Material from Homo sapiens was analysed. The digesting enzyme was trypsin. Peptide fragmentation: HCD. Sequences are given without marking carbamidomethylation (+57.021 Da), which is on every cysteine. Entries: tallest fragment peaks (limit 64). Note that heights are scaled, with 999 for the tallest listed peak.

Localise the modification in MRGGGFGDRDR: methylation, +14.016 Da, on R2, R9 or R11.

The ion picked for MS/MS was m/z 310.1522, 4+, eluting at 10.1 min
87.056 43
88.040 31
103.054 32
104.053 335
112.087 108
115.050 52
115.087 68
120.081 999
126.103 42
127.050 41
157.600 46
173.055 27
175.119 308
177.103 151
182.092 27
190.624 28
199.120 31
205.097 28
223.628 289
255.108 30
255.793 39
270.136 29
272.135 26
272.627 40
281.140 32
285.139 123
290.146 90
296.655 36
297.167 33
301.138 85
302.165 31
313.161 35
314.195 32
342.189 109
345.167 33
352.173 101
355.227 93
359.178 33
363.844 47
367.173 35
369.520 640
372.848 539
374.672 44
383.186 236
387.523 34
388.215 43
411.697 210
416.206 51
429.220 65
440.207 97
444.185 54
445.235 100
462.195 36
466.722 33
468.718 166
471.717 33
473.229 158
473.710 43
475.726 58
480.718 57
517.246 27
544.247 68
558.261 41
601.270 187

The modification is assigned to R2: MR[Methyl]GGGFGDRDR. A modification at R2 accounts for y3^2 at 223.628, y6^2 at 383.186 and y7^2 at 411.697, whereas one at R9 does not. Looking at y1 at 175.119, y3^2 at 223.628 and y6^2 at 383.186, the match is with R2, not with R11.

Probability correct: 99%
Peak identities: 120.081 immonium F, 369.520 y10^3, 104.053 immonium M, 175.119 y1, 223.628 y3^2, 383.186 y6^2, 411.697 y7^2, 601.270 y5-17, 468.718 y9^2, 473.229 b5, 177.103 int(GF-28), 285.139 b2-17, 342.189 int(R[Methyl]GGG), 112.087 immonium R-17, 445.235 a5, 440.207 y8^2, 290.146 y2, 301.138 y5-17^2, 544.247 y4-17, 429.220 y3-17, 444.185 int(GDRD), 115.050 int(GG), 416.206 b4, 374.672 y6-17^2, 388.215 a4, 87.056 int(GG-28), 272.627 y4-17^2, 255.793 y6^3, 281.140 y4^2, 88.040 immonium D, 302.165 b2, 205.097 int(GF), 173.055 int(GD), 272.135 y2-18